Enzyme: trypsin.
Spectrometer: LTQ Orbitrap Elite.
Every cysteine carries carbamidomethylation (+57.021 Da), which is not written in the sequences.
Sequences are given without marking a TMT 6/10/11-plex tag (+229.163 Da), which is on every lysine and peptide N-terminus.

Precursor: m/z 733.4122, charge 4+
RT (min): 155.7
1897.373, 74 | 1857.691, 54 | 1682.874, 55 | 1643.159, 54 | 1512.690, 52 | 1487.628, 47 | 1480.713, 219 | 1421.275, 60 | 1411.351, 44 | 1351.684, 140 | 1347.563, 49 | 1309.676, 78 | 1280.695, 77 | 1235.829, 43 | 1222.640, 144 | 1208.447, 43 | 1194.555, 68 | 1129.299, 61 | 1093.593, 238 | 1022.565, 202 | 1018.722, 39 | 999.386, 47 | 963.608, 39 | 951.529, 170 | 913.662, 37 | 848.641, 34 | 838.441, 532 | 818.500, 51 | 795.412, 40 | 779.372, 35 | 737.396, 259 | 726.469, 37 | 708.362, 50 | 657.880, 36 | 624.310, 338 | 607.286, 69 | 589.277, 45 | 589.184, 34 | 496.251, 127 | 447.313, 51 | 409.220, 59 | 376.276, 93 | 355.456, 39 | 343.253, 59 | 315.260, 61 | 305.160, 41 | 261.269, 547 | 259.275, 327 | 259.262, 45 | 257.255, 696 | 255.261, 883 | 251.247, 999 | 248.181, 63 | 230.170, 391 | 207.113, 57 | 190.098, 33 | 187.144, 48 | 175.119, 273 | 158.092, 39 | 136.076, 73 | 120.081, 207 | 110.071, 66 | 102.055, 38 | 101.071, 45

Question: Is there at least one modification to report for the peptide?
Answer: None.

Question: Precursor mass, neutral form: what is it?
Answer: Neutral mass = 4 × (m/z − 1.00728) = 2929.620 Da.

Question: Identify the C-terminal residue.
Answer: Arginine, symbol R.

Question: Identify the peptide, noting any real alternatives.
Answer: KFEVMKEEEAALTIQSSFR (0.99)

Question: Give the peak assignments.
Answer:
* 838.44 = y7
* 230.17 = tag ion
* 624.31 = y5
* 175.12 = y1
* 737.40 = y6
* 1093.59 = y10
* 1480.71 = y13
* 120.08 = F immonium
* 1022.57 = y9
* 951.53 = y8
* 1222.64 = y11
* 1351.68 = y12
* 496.25 = y4
* 607.29 = y5-NH3
* 409.22 = y3
* 101.07 = Q immonium
* 305.16 = y2-NH3
* 158.09 = y1-NH3
* 102.06 = E immonium

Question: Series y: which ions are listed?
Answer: y1, y3, y4, y5, y6, y7, y8, y9, y10, y11, y12 and y13.

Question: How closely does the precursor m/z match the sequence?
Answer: Against the calculated m/z of 733.4121, the error is +0.2 ppm.